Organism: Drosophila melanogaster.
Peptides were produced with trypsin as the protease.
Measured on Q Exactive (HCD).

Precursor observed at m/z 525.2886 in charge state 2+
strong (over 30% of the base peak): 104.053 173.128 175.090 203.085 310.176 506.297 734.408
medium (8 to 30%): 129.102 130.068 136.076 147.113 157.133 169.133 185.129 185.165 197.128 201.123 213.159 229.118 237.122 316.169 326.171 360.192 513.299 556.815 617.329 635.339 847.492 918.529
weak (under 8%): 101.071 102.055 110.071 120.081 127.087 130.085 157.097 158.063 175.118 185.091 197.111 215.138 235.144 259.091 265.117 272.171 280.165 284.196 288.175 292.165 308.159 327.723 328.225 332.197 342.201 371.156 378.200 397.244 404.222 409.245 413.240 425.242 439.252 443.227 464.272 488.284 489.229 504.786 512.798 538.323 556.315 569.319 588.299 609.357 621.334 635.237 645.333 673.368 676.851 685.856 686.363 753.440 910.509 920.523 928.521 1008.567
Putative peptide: MAIVEPVYK (firm, 99%)
Chemical formula: C49H80N10O13S | Theoretical neutral mass: 1048.5627 Da | Precursor mass error: -0.1 ppm | Intensity explained: 78% | Bonds covered: 8 of 8 | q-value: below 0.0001 | From protein: RNA-binding protein spenito (nito, Q7KMJ6) | Measured neutral mass: 1048.563 Da
Explained peaks: y1 (147.113), y2 (310.176), y3 (409.245), y4 (506.297), y5 (635.339), y6 (734.408), y7 (847.492), y8 (918.529), b2 (203.085), b3 (316.169), y1-H2O (129.102), y1-NH3 (130.085), y2-H2O (292.165), y4-H2O (488.284), y5-H2O (617.329), a2 (175.090), a3 (288.175), int(AI-CO) (157.133), int(PV-CO) (169.133), int(AI) (185.129), int(IV-CO) (185.165), int(PV) (197.128), int(VE-CO) (201.123), int(IV) (213.159), int(VE) (229.118), int(AIV) (284.196), int(VEP-H2O) (308.159), int(VEP) (326.171), int(IVE) (342.201), int(PVY) (360.192), int(AIVE) (413.240), int(VEPV) (425.242), int(IVEP) (439.252), immonium E (102.055), immonium M (104.053), immonium Y (136.076)